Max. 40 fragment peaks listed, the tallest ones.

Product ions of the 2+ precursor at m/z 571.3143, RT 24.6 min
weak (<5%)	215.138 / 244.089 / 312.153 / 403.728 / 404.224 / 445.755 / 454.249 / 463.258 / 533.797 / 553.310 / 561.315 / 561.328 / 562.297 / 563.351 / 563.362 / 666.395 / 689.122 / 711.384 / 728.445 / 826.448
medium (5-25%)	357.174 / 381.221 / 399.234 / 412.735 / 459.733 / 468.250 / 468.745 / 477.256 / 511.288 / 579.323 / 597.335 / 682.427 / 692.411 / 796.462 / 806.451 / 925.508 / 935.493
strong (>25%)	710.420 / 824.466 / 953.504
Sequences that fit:
- ELRPTLNELG, probability 99%
Elemental formula: C49H84N14O17; Calculated monoisotopic mass: 1140.6139 Da; Precursor mass error: +0.1 ppm; Protein match: Cytochrome c oxidase subunit 5A, mitochondrial (Cox5a, P12787); Measured neutral mass: 1140.614 Da
Annotation: b8 = 953.50, b7 = 824.47, b6 = 710.42, b6-H2O = 692.41, b5-H2O = 579.32, b8++ = 477.26, b5 = 597.34, a8 = 925.51, b3 = 399.23, b7-H2O = 806.45, b7++ = 412.74, int(LNE) = 357.17, b8-H2O = 935.49, a6 = 682.43, b8-H2O++ = 468.25, b3-H2O = 381.22, b8-NH3++ = 468.75, a7 = 796.46, b7-H2O++ = 403.73, b7-NH3++ = 404.22, b9++ = 533.80, a2 = 215.14

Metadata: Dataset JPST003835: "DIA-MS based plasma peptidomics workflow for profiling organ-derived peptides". Sample from Mus musculus. Peptides analyzed as is, no protease digest. The instrument used was timsTOF HT.